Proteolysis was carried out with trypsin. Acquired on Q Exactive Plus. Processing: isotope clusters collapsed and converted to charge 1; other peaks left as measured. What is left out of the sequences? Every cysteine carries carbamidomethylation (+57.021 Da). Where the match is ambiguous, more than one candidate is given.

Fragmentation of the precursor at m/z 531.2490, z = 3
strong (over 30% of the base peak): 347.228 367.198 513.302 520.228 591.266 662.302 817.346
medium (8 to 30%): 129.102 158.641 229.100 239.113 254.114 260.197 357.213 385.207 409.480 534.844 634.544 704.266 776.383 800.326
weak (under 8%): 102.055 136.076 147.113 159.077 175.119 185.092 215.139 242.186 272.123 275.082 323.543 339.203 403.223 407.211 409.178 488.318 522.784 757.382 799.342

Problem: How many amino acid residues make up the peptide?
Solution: It has 14 residues.

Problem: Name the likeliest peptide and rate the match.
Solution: CNTQAELLAAGCQR (confidence 0.99)

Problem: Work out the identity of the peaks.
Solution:
- 662.302: y6
- 591.266: y5
- 520.228: y4
- 817.346: b7
- 704.266: b6
- 800.326: b7-NH3
- 175.119: y1
- 799.342: b7-H2O
- 102.055: immonium E
- 275.082: b2